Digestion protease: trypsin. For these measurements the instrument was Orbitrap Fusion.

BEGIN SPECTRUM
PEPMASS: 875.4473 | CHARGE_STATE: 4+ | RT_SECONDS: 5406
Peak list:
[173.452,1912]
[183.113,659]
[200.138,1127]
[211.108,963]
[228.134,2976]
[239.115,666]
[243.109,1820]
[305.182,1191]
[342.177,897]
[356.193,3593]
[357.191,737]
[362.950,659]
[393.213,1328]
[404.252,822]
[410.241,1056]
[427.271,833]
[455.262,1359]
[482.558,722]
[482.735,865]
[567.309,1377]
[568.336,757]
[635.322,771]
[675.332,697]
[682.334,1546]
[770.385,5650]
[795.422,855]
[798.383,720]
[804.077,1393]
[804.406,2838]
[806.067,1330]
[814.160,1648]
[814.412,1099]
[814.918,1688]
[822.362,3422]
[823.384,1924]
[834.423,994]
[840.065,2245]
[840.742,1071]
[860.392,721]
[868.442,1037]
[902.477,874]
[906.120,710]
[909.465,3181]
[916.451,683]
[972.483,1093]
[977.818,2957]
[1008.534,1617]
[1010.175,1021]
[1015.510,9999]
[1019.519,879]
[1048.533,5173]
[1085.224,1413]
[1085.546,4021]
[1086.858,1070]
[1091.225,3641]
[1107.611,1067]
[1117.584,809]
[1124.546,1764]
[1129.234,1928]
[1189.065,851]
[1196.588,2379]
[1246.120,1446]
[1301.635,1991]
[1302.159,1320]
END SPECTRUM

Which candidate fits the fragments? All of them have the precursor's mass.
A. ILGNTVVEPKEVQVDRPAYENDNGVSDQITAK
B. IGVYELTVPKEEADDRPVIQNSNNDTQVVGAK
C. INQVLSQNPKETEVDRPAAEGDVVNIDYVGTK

C, i.e. INQVLSQNPKETEVDRPAAEGDVVNIDYVGTK. Series b and y, matched ions: 1 for A, 1 for B and 24 for C.

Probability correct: 99%
Peak assignments: 305.18: y3; 404.25: y4; 567.31: y5; 682.33: y6; 795.42: y7; 909.47: y8; 1008.53: y9; 1107.61: y10; 902.48: y17²⁺; 1124.55: y21²⁺; 1189.07: y22²⁺; 1301.64: y24²⁺; 906.12: y25³⁺; 977.82: y27³⁺; 1015.51: y28³⁺; 1048.53: y29³⁺; 1091.23: y30³⁺; 1129.23: y31³⁺; 228.13: b2; 356.19: b3; 455.26: b4; 568.34: b5; 1196.59: b22²⁺; 1246.12: b23²⁺; 211.11: b2-NH3; 200.14: a2; 243.11: NQ internal; 342.18: NQV internal